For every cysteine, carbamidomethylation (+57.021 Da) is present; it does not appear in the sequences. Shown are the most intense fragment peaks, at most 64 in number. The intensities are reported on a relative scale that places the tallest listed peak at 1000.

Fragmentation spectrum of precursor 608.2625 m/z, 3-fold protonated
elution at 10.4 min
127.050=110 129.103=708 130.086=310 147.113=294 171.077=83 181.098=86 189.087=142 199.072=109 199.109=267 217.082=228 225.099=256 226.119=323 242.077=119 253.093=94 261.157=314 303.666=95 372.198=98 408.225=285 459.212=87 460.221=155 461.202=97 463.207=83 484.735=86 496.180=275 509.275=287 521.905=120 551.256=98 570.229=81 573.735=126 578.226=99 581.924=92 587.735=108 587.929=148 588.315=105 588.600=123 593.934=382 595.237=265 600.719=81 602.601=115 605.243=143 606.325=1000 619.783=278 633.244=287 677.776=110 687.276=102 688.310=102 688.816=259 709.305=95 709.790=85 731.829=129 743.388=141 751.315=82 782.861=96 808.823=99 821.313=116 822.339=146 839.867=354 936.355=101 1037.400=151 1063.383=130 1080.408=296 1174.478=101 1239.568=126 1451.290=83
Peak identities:
147.113: y(1) +K
261.157: y(2) +N
408.225: y(3) +F
509.275: y(4) +T
606.325: y(5) +P
303.666: y(5)^2+
743.388: y(6) +H
372.198: y(6)^2+
551.256: y(9)^2+ +DQD
619.783: y(10)^2+ +H
688.310: y(11)^2+ +H
731.829: y(12)^2+ +S
521.905: y(13)^3+ +T
839.867: y(14)^2+ +D
1080.408: b(9)
129.103: y(1)-H2O
130.086: y(1)-NH3
588.315: y(5)-H2O
484.735: y(8)-H2O^2+
242.077: b(2)-H2O
1063.383: b(9)-NH3
600.719: b(10)-NH3^2+
460.221: int. PTFN
463.207: int. TSHH
496.180: int. HDQD
Match: (carb)-TDTSHHDQDHPTFNK (very likely)
Modified residues: carbamylation on the N-terminus; Molecular formula: C75H107N25O29; Mass error: -0.5 ppm; Bonds covered: 12 of 14; Protein match: Alpha-1-antitrypsin (SERPINA1, P01009); Position in protein: 35-49; Species: Homo sapiens; Neutral mass: 1821.766 Da

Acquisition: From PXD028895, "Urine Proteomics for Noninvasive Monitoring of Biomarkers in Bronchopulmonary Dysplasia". The sample was obtained from Homo sapiens. The sample: material: urine; time: within 72 hours of birth; extract: MStern Blotting tryptic digest. The sample was digested using trypsin. Fragmentation: HCD; instrument: Q Exactive.